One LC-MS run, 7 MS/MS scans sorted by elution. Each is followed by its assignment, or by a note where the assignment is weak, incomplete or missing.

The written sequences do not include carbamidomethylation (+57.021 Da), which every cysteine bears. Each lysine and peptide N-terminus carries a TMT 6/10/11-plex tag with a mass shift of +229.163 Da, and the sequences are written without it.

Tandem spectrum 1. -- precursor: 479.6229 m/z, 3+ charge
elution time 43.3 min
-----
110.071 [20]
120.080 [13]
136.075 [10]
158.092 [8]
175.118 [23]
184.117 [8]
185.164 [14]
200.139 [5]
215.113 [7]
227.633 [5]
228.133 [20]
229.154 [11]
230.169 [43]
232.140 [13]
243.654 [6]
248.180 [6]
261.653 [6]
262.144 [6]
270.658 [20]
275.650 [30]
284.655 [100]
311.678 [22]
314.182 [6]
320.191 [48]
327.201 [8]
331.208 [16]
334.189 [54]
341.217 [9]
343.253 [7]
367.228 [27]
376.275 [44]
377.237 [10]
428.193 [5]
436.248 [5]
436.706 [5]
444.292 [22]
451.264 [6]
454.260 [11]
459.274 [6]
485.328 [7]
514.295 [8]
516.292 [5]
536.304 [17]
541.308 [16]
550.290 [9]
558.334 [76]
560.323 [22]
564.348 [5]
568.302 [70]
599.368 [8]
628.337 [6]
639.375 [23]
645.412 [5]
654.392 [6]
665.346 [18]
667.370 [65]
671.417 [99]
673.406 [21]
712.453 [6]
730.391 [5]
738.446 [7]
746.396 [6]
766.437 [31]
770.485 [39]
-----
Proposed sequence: HSNVVINLVGR
Posterior probability: 0.99
Monoisotopic mass: 1435.8462 Da | Precursor error: +0.4 ppm | Matched intensity: 70% | Cleavages seen: 10 of 10
Ions assigned: {"110.071": "imm. H", "158.092": "y1-17", "175.118": "y1", "184.117": "b1^2", "200.139": "internal IN-28", "215.113": "y2-17", "227.633": "b2^2", "228.133": "internal IN", "230.169": "whole tag", "232.140": "y2", "275.650": "b3-18^2", "284.655": "b3^2", "314.182": "y3-17", "327.201": "internal VIN", "331.208": "y3", "334.189": "b4^2", "341.217": "internal INL", "367.228": "b1", "377.237": "y7-17^2", "436.248": "b2-18", "444.292": "y4", "454.260": "b2", "541.308": "y5-17", "550.290": "b3-18", "558.334": "y5", "568.302": "b3", "639.375": "a4", "654.392": "y6-17", "667.370": "b4", "671.417": "y6", "738.446": "a5", "766.437": "b5", "770.485": "y7"}

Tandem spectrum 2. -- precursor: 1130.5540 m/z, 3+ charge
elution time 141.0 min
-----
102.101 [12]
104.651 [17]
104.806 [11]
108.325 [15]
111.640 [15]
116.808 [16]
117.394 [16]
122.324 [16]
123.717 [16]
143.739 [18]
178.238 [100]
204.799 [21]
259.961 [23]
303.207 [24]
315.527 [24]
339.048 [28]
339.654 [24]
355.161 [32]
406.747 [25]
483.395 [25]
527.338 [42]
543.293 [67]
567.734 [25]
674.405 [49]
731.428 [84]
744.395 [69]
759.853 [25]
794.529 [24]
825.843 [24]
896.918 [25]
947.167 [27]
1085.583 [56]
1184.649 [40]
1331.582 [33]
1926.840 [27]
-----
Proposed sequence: SPIFGPQEVSSVEGGSASITCYYPATSVNR
Posterior probability: 0.60
Ions assigned: {"355.161": "internal PQE", "527.338": "b3", "674.405": "b4", "731.428": "b5", "744.395": "y7", "1085.583": "b8", "1184.649": "b9"}

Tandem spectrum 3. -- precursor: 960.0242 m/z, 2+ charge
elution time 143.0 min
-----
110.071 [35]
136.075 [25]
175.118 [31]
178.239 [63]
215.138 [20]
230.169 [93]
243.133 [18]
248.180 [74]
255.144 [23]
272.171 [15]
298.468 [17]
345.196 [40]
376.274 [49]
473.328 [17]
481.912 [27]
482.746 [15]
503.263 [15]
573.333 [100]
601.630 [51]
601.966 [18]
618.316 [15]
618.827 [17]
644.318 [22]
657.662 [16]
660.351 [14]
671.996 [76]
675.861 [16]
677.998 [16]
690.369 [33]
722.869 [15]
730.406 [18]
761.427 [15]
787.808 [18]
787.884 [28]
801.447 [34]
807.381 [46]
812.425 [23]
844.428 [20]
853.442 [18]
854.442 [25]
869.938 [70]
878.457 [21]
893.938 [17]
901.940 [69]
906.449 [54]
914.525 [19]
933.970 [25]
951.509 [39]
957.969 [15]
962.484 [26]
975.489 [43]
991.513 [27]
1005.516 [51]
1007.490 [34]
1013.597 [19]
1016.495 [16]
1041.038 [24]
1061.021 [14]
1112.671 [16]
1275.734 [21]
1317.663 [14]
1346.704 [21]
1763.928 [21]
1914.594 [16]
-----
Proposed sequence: DGQNYVVLLDSTLPR
Posterior probability: 0.99
Monoisotopic mass: 1918.0363 Da | Precursor error: -1.3 ppm | Matched intensity: 36% | Cleavages seen: 9 of 14
Ions assigned: {"136.075": "imm. Y", "175.118": "y1", "230.169": "whole tag", "255.144": "y2-17", "272.171": "y2", "345.196": "b1", "573.333": "y5", "644.318": "b4", "801.447": "y7", "807.381": "b5", "878.457": "a6", "906.449": "b6", "914.525": "y8", "951.509": "p-17^2", "1005.516": "b7", "1013.597": "y9", "1112.671": "y10", "1275.734": "y11", "1346.704": "b10"}

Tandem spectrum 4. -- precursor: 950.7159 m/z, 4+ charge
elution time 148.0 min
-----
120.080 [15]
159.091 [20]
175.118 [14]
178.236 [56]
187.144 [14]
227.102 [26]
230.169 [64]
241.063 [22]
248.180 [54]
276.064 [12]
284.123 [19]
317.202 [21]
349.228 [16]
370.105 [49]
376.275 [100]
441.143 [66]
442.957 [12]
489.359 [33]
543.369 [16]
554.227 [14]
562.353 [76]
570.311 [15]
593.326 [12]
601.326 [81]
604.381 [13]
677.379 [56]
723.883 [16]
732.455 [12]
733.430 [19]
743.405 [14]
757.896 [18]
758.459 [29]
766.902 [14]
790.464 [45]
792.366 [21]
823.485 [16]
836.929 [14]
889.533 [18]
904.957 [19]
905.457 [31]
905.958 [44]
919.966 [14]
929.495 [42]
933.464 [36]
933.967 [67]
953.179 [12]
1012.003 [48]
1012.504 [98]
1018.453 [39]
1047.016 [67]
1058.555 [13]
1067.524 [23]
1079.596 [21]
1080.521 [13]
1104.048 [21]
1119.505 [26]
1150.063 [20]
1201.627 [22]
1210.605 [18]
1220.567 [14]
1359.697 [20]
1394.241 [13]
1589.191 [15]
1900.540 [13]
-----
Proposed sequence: SEPDKADPFSFEGPEIVDCDGCVIDWK
Posterior probability: 0.90
Monoisotopic mass: 3798.8366 Da | Precursor error: -0.5 ppm | Matched intensity: 39% | Cleavages seen: 10 of 26
Ions assigned: {"120.080": "imm. F", "159.091": "imm. W", "230.169": "whole tag", "284.123": "internal ADP", "317.202": "b1", "376.275": "y1", "562.353": "y2", "601.326": "b7^2", "677.379": "y3", "757.896": "b10-18^2", "766.902": "b10^2", "790.464": "y4", "889.533": "y5", "904.957": "b12^2", "905.457": "b12^2 13C", "905.958": "b12^2 13C2", "933.464": "b13^2", "933.967": "b13^2 13C"}

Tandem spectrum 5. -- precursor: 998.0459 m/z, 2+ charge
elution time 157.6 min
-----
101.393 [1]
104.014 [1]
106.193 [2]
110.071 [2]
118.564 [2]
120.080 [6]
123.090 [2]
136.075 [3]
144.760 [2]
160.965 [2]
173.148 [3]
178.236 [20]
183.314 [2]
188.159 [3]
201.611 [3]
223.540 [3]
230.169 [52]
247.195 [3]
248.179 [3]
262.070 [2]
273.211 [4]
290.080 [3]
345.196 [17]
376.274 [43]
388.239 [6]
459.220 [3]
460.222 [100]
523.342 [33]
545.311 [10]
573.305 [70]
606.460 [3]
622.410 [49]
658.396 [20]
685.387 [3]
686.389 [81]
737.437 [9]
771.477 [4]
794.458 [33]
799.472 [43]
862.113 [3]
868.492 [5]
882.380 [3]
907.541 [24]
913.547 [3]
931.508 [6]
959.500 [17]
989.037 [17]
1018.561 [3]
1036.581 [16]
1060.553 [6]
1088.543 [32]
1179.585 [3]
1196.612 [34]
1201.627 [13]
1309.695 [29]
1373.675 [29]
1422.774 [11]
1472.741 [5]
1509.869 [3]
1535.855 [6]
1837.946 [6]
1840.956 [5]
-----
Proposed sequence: DDLIICEIGDVFK
Posterior probability: 0.99
Monoisotopic mass: 1994.0800 Da | Precursor error: -1.4 ppm | Matched intensity: 88% | Cleavages seen: 12 of 12
Ions assigned: {"120.080": "imm. F", "230.169": "whole tag", "290.080": "internal CE", "345.196": "b1", "376.274": "y1", "460.222": "b2", "523.342": "y2", "545.311": "a3", "573.305": "b3", "622.410": "y3", "658.396": "a4", "686.389": "b4", "737.437": "y4", "771.477": "a5", "794.458": "y5", "799.472": "b5", "907.541": "y6", "931.508": "a6", "959.500": "b6", "989.037": "p-18^2", "1036.581": "y7", "1060.553": "a7", "1088.543": "b7", "1179.585": "y8-17", "1196.612": "y8", "1201.627": "b8", "1309.695": "y9", "1373.675": "b10", "1422.774": "y10", "1472.741": "b11", "1535.855": "y11"}

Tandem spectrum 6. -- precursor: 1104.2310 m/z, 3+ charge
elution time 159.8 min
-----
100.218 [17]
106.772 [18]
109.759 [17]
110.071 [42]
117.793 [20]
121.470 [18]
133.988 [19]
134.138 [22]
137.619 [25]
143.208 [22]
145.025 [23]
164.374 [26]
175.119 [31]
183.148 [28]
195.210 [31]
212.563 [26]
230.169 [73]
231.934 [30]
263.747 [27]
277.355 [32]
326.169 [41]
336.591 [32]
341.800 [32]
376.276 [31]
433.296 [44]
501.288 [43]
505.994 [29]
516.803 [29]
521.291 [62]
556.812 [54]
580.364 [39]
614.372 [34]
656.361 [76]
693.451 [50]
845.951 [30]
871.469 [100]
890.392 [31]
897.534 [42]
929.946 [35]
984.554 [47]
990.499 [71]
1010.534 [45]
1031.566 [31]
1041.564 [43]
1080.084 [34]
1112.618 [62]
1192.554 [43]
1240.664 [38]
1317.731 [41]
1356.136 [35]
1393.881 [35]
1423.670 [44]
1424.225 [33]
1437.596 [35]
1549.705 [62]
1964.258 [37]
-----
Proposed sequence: AAELGAELGAQAISHLEEVSDEGIAAMATAR
Posterior probability: 0.90
Monoisotopic mass: 3309.6714 Da | Precursor error: -0.1 ppm | Matched intensity: 35% | Cleavages seen: 12 of 30
Ions assigned: {"110.071": "imm. H", "175.119": "y1", "230.169": "whole tag", "501.288": "b3", "614.372": "b4", "871.469": "b7", "984.554": "b8", "990.499": "y10", "1010.534": "b18^2", "1041.564": "b9", "1112.618": "b10", "1192.554": "y12", "1240.664": "b11", "1549.705": "y15"}

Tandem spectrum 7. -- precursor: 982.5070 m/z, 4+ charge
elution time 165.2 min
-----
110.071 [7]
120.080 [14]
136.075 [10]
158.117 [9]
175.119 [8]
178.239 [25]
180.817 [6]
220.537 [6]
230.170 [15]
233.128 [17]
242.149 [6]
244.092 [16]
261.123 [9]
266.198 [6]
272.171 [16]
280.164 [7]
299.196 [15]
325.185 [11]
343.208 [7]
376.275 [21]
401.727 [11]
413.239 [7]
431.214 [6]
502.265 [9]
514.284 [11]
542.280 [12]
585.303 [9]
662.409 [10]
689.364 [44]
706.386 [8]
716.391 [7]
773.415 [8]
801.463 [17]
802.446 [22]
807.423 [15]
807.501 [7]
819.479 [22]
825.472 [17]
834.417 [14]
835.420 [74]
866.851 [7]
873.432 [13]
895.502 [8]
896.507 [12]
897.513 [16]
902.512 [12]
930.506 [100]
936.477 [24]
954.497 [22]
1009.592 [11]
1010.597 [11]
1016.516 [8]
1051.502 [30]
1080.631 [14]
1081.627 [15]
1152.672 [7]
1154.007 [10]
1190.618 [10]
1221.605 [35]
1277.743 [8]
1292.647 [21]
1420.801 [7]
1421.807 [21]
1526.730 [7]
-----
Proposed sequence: SVASDLQPYLQTLPVTTEIDSFAGIDYSLTEAPR
Posterior probability: 0.90
Monoisotopic mass: 3926.0040 Da | Precursor error: -1.3 ppm | Matched intensity: 42% | Cleavages seen: 13 of 33
Ions assigned: {"120.080": "imm. F", "136.075": "imm. Y", "175.119": "y1", "230.170": "whole tag", "242.149": "internal AGI", "272.171": "y2", "343.208": "y3", "431.214": "internal VTTE", "502.265": "internal LQPY", "689.364": "b5", "716.391": "internal PYLQTL", "773.415": "y7", "802.446": "b6", "902.512": "a7", "930.506": "b7", "936.477": "y8", "1051.502": "y9", "1190.618": "b9", "1221.605": "y11", "1292.647": "y12", "1526.730": "y14"}

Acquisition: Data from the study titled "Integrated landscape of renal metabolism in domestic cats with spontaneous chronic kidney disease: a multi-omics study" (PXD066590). The sample originates from Felis catus. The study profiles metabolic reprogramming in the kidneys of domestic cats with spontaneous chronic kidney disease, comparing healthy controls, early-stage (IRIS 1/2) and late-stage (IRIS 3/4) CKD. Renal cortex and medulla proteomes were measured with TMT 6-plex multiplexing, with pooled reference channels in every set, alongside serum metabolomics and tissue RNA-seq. Conditions of this sample: material: kidney cortex. Peptides were generated by digestion with trypsin. Recorded on Orbitrap Fusion Lumos.